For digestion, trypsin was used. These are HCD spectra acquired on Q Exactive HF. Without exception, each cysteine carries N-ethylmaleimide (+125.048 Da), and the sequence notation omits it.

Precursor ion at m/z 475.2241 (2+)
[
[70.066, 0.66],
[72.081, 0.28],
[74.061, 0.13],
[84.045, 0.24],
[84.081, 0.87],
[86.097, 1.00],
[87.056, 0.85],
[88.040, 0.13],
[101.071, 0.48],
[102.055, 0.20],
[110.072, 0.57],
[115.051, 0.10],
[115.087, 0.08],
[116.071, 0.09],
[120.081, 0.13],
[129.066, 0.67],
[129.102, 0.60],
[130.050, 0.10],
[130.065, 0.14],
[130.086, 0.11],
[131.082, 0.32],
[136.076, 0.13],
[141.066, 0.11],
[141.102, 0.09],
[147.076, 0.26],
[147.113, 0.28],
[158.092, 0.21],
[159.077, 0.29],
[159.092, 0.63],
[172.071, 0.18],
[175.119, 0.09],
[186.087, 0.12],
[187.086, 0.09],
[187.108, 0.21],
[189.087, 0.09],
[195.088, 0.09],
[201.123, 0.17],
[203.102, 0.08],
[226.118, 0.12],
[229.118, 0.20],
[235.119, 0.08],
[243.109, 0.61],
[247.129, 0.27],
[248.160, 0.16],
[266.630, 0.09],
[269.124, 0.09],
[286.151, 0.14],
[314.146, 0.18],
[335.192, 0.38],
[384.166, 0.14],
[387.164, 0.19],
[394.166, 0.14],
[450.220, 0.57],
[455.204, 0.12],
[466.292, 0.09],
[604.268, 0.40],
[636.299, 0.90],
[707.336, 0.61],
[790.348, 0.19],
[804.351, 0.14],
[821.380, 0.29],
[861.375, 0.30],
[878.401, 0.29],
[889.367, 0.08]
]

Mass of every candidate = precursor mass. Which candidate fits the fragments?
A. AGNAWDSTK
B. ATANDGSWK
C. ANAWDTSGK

Answer: A, AGNAWDSTK. Matched fragment ions of the b and y series: 11 for A, 2 for B and 3 for C.

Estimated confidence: 99%
Identified fragments: imm(T) 74.061, imm(K-NH3) 84.081, imm(N) 87.056, imm(D) 88.040, a2 101.071, b2 129.066, y1-H2O 129.102, y1-NH3 130.086, y1 147.113, imm(W) 159.092, b3 243.109, y2 248.160, a4 286.151, b4 314.146, y3 335.192, y4 450.220, y5 636.299, y6 707.336, y7-NH3 804.351, y7 821.380, y8-NH3 861.375, y8 878.401